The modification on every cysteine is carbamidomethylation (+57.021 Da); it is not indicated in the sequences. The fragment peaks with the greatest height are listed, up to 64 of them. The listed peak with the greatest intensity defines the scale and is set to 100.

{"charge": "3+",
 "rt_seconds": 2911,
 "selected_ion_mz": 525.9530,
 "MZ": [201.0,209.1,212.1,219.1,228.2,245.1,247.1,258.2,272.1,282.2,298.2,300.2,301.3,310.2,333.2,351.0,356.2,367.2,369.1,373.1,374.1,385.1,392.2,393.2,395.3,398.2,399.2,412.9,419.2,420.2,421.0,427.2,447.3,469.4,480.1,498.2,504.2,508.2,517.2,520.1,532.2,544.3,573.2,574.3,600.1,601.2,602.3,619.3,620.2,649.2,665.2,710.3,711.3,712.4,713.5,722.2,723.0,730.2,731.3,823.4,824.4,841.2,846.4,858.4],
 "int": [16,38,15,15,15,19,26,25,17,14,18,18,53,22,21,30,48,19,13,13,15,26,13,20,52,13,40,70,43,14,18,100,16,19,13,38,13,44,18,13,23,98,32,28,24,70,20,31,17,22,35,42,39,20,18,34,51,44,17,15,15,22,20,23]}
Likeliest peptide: HAPIISVQWPNWK, confident
Calculated mass: 1574.8358 Da; Precursor error: +0.9 ppm; Intensity explained: 27%; Bonds covered: 9 of 12; Protein: Polyketide synthase PksJ (pksJ, P40806); Location: 4356-4368; Protein's organism: Bacillus subtilis; Neutral mass: 1574.837 Da
Identified fragments:
ion	m/z
y2	333.2
y3	447.3
y4	544.3
y5	730.2
y6	858.4
b2	209.1
b4	419.2
b5	532.2
b6	619.3
b6²⁺	310.2
b8	846.4
b6-H2O²⁺	301.3
precursor-H2O³⁺	520.1
b4 isotope	420.2
b6 isotope	620.2
y5 isotope	731.3

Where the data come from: The biological source of the sample is Bacillus subtilis subsp. subtilis NCIB 3610 = ATCC 6051 = DSM 10. Experimental condition: strain: NCIB 3610; material: pellicle biofilm cells; time: 32 h. Cleavage enzyme: trypsin. The peptide ions were fragmented by HCD. Low-resolution MS/MS; allow 0.5 m/z on fragment masses.